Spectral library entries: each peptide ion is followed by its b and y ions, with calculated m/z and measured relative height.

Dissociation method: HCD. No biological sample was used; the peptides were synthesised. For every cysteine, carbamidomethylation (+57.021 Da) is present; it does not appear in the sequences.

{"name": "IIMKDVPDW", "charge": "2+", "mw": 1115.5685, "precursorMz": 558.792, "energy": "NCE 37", "masses": [205.097,227.175,320.124,358.216,417.177,486.311,516.245,601.338,700.406,759.367,890.408,912.486,1003.492], "heights": [54,46,41,4,100,3,10,45,30,12,23,7,4], "annotation": ["y1","b2","y2","b3","y3","b4","y4","b5","b6","y6","y7","b8","y8"]}

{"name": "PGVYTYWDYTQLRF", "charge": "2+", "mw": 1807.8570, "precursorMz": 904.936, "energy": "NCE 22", "masses": [155.081,166.086,254.150,322.187,417.213,435.271,518.261,563.330,664.378,681.324,778.364,822.396,827.441,827.899,867.404,942.468,982.430,1128.547,1145.494,1246.542,1291.611,1374.600,1392.658,1487.684,1555.722,1711.812], "heights": [30,3,68,24,57,20,36,19,23,50,9,93,52,6,22,63,37,100,10,6,56,6,53,5,32,6], "annotation": ["b2","y1","b3","y2","b4","y3","b5","y4","y5","b6","y11++","b13++","y6","y12++","b7","y7","b8","y8","b9","b10","y9","b11","y10","b12","y11","y13"]}

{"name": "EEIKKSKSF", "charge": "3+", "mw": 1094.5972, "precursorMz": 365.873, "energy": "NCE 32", "masses": [166.086,253.118,362.721,381.213,419.263,422.250,465.766,468.245,596.340,724.435], "heights": [100,36,35,29,16,21,44,46,80,31], "annotation": ["y1","y2","y6++","y3","y7++","b7++","b8++","y4","y5","y6"]}

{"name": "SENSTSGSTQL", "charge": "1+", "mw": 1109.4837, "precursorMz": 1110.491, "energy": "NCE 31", "masses": [217.082,260.160,331.125,361.208,418.157,592.294,663.258,693.341,750.290], "heights": [46,96,100,44,65,60,52,40,35], "annotation": ["b2","y2","b3","y3","b4","y6","b7","y7","b8"]}

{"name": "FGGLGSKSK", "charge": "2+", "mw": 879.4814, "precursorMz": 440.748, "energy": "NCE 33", "masses": [147.113,205.097,234.145,262.119,338.703,362.240,367.214,449.272,506.293,619.377,676.399,733.420], "heights": [100,30,14,32,7,12,10,10,56,22,37,71], "annotation": ["y1","b2","y2","b3","y7++","y3","y8++","y4","y5","y6","y7","y8"]}